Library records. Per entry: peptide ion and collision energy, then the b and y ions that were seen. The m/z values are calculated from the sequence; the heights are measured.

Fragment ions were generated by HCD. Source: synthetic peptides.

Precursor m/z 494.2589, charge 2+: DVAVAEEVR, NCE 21
175.119 3 y1
215.103 61 b2
274.187 3 y2
286.140 67 b3
351.693 3 y6 2+
385.208 26 b4
387.211 16 y7 2+
403.230 5 y3
436.745 1 y8 2+
456.245 6 b5
532.273 20 y4
585.288 2 b6
603.310 100 y5
702.378 45 y6
714.330 1 b7
773.415 92 y7

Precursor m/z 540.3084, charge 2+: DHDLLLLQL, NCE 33
132.102 15 y1
253.093 6 b2
260.160 13 y2
354.190 1 b6 2+
368.120 17 b3
373.245 2 y3
481.204 34 b4
594.288 79 b5
707.372 100 b6
820.456 20 b7
948.515 3 b8

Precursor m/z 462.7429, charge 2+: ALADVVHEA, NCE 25
185.128 46 b2
256.166 6 b3
356.156 18 y3
370.682 2 y7 2+
371.193 4 b4
427.224 5 y8 2+
455.225 10 y4
470.261 2 b5
554.293 9 y5
669.320 27 y6
740.357 100 y7
853.441 3 y8

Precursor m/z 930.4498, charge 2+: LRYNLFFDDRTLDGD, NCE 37
134.045 8 y1
191.066 6 y2
270.192 25 b2
306.093 10 y3
433.256 3 b3
547.299 15 b4
660.383 19 b5
670.841 18 b10 2+
676.326 61 y6
721.365 5 b11 2+
777.907 7 b12 2+
791.353 85 y7
807.451 27 b6
835.420 99 b13 2+
863.931 7 b14 2+
873.908 3 y14 2+
906.380 9 y8
954.520 19 b7
1053.448 19 y9
1069.547 100 b8
1184.573 47 b9
1200.517 26 y10
1313.601 9 y11
1427.644 8 y12

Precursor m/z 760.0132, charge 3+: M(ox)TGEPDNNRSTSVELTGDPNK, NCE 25
249.090 19 b2
358.208 16 y3
435.154 22 b4
530.257 5 y5
610.254 3 b11 2+
631.305 6 y6
744.389 6 y7
759.381 30 y14 2+
767.826 4 b14 2+
816.403 5 y15 2+
873.431 6 y8
873.916 3 y16 2+
874.891 3 b16 2+
922.443 100 y17 2+
960.916 5 b18 2+
986.964 6 y18 2+
1015.475 42 y19 2+
1059.532 3 y10
1065.999 9 y20 2+

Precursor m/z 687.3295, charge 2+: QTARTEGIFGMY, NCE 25
182.081 48 y1
230.114 5 b2
313.122 38 y2
370.143 16 y3
372.685 3 b7 2+
429.227 8 b8 2+
457.252 2 b4
502.762 14 b9 2+
517.212 31 y4
531.272 87 b10 2+
558.299 3 b5
596.793 9 b11 2+
687.342 45 b6
744.363 12 b7
857.448 82 b8
1004.516 57 b9
1061.537 100 b10
1073.508 2 y9
1144.546 9 y10
1192.578 26 b11

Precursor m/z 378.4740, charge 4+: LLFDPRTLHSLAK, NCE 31
147.113 23 y1
218.150 30 y2
227.175 31 b2
278.166 7 y5 2+
331.234 8 y3
341.542 69 y9 3+
374.244 3 b3
418.266 32 y4
428.907 2 y11 3+
463.283 2 y8 2+
489.271 4 b4
511.809 100 y9 2+
555.325 7 y5
569.322 2 y10 2+
642.857 4 y11 2+